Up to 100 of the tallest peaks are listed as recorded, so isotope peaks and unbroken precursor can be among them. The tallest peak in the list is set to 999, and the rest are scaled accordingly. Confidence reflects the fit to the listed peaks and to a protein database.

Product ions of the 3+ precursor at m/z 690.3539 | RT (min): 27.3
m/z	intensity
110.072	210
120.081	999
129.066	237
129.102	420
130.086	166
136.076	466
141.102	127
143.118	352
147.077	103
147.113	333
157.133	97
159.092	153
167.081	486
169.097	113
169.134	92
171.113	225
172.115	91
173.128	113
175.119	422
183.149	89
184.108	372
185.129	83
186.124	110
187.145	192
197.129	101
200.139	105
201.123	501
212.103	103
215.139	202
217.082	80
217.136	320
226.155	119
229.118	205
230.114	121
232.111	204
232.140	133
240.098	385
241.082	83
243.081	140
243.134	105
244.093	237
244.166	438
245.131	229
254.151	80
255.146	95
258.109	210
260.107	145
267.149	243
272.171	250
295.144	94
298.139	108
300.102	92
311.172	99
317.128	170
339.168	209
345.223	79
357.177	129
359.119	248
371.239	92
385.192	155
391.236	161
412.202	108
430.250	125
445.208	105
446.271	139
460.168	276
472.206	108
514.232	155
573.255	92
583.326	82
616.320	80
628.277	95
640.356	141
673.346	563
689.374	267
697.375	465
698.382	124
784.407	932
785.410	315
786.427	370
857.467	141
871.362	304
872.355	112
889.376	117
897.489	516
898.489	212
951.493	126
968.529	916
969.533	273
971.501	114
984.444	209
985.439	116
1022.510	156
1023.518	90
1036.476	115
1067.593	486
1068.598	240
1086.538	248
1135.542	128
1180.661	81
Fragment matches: y1 at 175.12, y2 at 232.14, y3 at 345.22, y4 at 446.27, y5 at 583.33, y6 at 640.36, y7 at 697.38, y8 at 784.41, y9 at 897.49, y10 at 968.53, y11 at 1067.59, y12 at 1180.66, b2 at 260.11, b3 at 317.13, b8 at 889.38, y10-NH3 at 951.49, b2-NH3 at 243.08, b3-NH3 at 300.10, b4-H2O at 412.20, b5-NH3 at 514.23, b6-H2O at 628.28, b8-H2O at 871.36, b9-H2O at 984.44, a2 at 232.11, int. QDI at 357.18, int. DQD at 359.12, int. TDQD at 460.17, int. DQDI at 472.21, immonium H at 110.07, y7 M+1 at 698.38, y8 M+1 at 785.41, y9 M+1 at 898.49, y10 M+1 at 969.53, b9-H2O M+1 at 985.44, y11 M+1 at 1068.60
Ranked matches:
#1 QMGLTDQDIVALSGGHTLGR, 99%
Mods: none
Monoisotopic mass: 2068.0371 Da
Mass error: +1.3 ppm
Bond coverage: 14 of 19
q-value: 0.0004
Observed mass: 2068.040 Da
Probable co-eluting peptide: FFDNAIGMNVPR (2+, m/z 690.84): y2 at 272.17, b2 at 295.14, y3 at 371.24, y5 at 616.32, y6 at 673.35, y7 at 786.43, y8 at 857.47, y10 at 1086.54

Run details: The proteins were cleaved with trypsin. Measurements were performed with Q Exactive as the instrument.